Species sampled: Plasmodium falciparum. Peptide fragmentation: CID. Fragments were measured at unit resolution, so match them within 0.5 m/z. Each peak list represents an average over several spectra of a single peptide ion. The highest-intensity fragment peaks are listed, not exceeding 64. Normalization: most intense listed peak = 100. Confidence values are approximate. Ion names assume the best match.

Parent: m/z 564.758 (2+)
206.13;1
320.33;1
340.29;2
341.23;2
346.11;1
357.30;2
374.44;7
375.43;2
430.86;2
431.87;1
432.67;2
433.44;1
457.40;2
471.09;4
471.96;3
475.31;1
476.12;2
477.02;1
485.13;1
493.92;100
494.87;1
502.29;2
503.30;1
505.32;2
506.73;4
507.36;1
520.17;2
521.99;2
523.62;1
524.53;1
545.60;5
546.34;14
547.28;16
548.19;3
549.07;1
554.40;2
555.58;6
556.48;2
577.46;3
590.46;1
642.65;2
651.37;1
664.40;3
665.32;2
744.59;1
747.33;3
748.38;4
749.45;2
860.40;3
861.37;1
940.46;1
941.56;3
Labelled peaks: 577.46 -> y4, 664.40 -> y5 +S, 860.40 -> y7 +PV, 861.37 -> y7 13C
Match: TS(+79.97)PVSLW(+15.99)SR (0.65); alternatively T(+79.97)SPVSLW(+15.99)SR (0.20)